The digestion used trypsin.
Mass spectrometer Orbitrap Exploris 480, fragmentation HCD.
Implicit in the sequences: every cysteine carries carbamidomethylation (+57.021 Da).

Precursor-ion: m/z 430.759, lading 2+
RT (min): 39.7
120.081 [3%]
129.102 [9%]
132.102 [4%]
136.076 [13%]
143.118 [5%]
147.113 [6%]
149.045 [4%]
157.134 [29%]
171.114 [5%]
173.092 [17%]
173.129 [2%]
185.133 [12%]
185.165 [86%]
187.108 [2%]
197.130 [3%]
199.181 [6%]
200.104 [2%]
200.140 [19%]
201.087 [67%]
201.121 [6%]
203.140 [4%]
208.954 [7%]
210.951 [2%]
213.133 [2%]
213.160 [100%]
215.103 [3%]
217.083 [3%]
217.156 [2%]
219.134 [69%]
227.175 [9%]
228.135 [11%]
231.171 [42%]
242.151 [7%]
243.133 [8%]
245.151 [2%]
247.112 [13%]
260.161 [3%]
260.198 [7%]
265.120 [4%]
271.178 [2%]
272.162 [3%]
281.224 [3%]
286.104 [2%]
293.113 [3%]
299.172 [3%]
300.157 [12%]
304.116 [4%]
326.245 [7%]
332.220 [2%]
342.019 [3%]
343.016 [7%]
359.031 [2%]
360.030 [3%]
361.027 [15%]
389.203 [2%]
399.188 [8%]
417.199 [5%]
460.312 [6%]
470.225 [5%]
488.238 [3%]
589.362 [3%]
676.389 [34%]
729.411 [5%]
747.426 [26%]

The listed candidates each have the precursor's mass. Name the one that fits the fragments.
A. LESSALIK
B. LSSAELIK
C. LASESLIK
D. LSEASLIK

LASESLIK (C). b and y ions with a match: 6 for A, 5 for B, 8 for C and 6 for D.

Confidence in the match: near certain
Ion assignments: y6 (676.389), a2 (157.134), y7 (747.426), y1-H2O (129.102), y2 (260.198), y1 (147.113), y4 (460.312), y7-H2O (729.411), b5-H2O (470.225), y5 (589.362), b3 (272.162), b5 (488.238)